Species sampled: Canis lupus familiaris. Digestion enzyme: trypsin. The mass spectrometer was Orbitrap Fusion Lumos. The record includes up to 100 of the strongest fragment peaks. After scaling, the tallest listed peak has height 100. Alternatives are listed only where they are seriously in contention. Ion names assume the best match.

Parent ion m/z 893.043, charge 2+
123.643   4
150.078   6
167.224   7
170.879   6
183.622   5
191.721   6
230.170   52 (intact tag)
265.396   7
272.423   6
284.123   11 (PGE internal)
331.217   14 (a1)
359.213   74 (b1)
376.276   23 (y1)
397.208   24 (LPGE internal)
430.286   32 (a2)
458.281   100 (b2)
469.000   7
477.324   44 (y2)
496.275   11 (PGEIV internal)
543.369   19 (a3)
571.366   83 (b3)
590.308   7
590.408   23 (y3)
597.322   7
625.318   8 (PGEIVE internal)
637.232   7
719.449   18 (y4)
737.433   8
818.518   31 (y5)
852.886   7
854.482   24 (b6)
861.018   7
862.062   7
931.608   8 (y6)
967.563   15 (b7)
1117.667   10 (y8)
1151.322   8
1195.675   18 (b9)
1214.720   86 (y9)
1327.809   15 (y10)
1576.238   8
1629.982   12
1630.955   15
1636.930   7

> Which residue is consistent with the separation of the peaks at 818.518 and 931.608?
Gap 113.090: leucine or isoleucine (L/I), residue mass 113.084.

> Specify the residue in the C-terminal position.
That is lysine (K).

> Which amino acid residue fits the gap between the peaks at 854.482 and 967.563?
A gap of 113.081 fits leucine or isoleucine (L/I), residue mass 113.084.

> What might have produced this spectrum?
{"[TMT6plex]-EVLPGEIVEITK[TMT6plex]": 0.99}

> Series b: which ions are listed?
b1, b2, b3, b6, b7 and b9.

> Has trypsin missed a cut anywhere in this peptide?
None were missed.

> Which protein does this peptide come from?
Amidophosphoribosyltransferase (PPAT, A0A8I3S068), residues 264 to 275.

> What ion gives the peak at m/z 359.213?
m/z: 359.213 | Ion: b1 | Description: the first residue (E), charge 1+